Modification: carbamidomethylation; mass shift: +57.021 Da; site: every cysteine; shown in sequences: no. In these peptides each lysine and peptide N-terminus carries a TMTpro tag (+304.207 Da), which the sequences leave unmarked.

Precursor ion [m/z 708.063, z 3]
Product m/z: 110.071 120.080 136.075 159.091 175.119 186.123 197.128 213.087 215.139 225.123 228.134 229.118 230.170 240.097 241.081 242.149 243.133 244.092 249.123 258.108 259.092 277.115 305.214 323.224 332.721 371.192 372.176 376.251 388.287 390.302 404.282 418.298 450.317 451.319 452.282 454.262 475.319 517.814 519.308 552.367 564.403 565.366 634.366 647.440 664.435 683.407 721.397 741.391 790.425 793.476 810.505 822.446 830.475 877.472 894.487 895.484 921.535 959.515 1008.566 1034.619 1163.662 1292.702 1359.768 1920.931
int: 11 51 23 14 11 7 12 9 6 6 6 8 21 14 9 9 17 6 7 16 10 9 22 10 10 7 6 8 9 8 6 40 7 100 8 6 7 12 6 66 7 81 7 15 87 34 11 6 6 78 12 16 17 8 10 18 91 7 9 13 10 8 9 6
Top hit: LFVEQLEEFMTK
Estimated probability: 0.99
Other candidates: -
Elemental formula: C86[13C]14H158N16[15N]4O27S
Calculated mass: 2121.1677 Da
Matched intensity: 69%
Cleavages seen: 11 of 11
Measured neutral mass: 2121.167 Da
Order taken from the database: none
Fragment assignments:
- imm(F), 120.08
- int LE-CO, 215.14
- int LE-H2O, 225.12
- int VE, 229.12
- int EQ-H2O, 240.10
- int EE-H2O, 241.08
- int QL, 242.15
- int LE, 243.13
- int EQ, 258.11
- int EE, 259.09
- whole tag, 305.21
- int EQL, 371.19
- int LEE, 372.18
- a(1)+, 390.30
- b(1)+, 418.30
- y(1)+, 451.32
- y(2)+, 552.37
- b(2)+, 565.37
- b(3)+, 664.44
- y(3)+, 683.41
- b(4)+, 793.48
- y(4)+, 830.48
- b(5)+, 921.54
- y(5)+, 959.52
- b(6)+, 1034.62
- b(7)+, 1163.66
- b(8)+, 1292.70

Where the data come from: Biological source: Mus musculus. Experimental condition: material: chondrocytes; extract: total protein (unenriched); fraction: 02. Enzyme: trypsin. The instrument used was Orbitrap Fusion Lumos.